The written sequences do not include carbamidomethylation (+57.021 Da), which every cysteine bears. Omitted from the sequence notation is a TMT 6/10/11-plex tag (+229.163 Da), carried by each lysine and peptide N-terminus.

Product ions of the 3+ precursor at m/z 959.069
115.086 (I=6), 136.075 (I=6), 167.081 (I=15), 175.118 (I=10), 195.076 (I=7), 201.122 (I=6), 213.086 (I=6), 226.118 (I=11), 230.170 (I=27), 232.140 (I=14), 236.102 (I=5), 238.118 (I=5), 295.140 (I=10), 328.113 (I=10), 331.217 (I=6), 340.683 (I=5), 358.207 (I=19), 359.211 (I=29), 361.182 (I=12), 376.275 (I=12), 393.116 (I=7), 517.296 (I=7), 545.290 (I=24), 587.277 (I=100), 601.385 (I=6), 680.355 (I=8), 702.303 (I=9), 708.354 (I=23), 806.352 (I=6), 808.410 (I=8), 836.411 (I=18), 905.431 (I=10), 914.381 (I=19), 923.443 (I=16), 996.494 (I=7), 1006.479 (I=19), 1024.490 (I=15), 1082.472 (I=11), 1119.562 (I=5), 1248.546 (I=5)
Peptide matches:
* EWYQSTIPQS(+79.97)PS(+79.97)PAPDDPEEGR (very high)
Modifications: phosphorylation on S10 and phosphorylation on S12; Molecular formula: C116[13C]4H178N29[15N]O48P2; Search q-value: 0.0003; Protein match: 3',5'-cyclic-AMP phosphodiesterase 4D (PDE4D, Q08499); Location: 706-727; Measured neutral mass: 2874.185 Da; Order not shown by the fragments: I7-S12, P13-A14, P15-D16, P18-E19
Marked peaks: 136.08 (imm. Y) | 175.12 (y1) | 213.09 (internal-PD) | 226.12 (internal-PQ) | 230.17 (whole tag) | 232.14 (y2) | 328.11 (internal-PDD) | 331.22 (a1) | 359.21 (b1) | 361.18 (y3) | 393.12 (internal-PQS(+79.97)) | 517.30 (a2) | 545.29 (b2) | 587.28 (y5) | 680.36 (a3) | 702.30 (y6) | 708.35 (b3) | 836.41 (b4) | 905.43 (b5-H2O) | 914.38 (y8) | 923.44 (b5) | 996.49 (a6) | 1006.48 (b6-H2O) | 1024.49 (b6) | 1082.47 (y10) | 1119.56 (b7-H2O) | 1248.55 (y12-H3PO4)

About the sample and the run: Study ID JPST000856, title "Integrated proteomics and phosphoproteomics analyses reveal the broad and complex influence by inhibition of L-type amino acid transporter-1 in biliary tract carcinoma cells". The sample was prepared from Homo sapiens. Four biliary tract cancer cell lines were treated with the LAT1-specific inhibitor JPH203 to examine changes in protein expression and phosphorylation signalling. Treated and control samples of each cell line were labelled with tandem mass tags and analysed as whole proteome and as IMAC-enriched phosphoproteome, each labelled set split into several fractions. Sample conditions: strain: KKU-100; material: biliary tract cancer cells; extract: IMAC phosphopeptide enrichment. The peptides result from digestion with trypsin. Measurements were performed with Q Exactive as the instrument.